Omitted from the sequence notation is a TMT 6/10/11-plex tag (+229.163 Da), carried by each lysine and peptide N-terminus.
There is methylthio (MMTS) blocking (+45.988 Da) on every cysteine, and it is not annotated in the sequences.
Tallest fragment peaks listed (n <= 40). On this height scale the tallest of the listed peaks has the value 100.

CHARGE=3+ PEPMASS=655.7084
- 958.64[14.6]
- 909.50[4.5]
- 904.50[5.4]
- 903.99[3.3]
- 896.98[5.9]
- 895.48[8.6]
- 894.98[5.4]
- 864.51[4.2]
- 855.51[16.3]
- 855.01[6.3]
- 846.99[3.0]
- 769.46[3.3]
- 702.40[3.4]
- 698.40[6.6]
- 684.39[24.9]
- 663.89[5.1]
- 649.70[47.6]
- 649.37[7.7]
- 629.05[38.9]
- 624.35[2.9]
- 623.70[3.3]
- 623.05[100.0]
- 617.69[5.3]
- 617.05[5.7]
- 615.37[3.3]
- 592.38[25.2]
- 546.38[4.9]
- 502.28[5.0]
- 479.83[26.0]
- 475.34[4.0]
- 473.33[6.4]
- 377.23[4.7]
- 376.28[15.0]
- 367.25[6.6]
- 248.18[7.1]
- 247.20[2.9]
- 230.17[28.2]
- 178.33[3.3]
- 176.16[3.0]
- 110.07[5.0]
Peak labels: y1 +K = 376.28 | y4 +PQK = 958.64 | y4(2+) = 479.83 | y6(2+) +PQ = 592.38 | b3 +GSQ = 502.28 | b4 +L = 615.37 | b5-98 = 684.39 | b7-98 = 909.50 | p-98(3+) = 623.05 | cleaved tag = 230.17
Sequences that fit:
- GSQLS(ph)PQPQKK, probability 0.99
Molecular formula: C75[13C]12H149N19[15N]3O26P
Precursor error: -1.6 ppm
Bond coverage: 5 of 10
Taxon: Mus musculus
Precursor neutral mass: 1964.103 Da
Residues the ladder does not order: G1-Q3, P6-Q7, P8-K10

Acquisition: The biological material was derived from Mus musculus. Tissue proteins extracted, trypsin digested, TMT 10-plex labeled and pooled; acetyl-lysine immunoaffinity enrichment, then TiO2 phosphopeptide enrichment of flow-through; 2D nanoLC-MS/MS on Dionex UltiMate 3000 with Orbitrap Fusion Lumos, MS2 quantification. Sample conditions: strain: C57BL/6J; material: quadriceps muscle; extract: TiO2 phosphopeptide enrichment (acetyl-lysine flow-through); sex: male; mixed groups: young, aged, aged + Corylin, pooled reference. The proteins were cleaved with trypsin. Analysis was carried out on Orbitrap Fusion Lumos.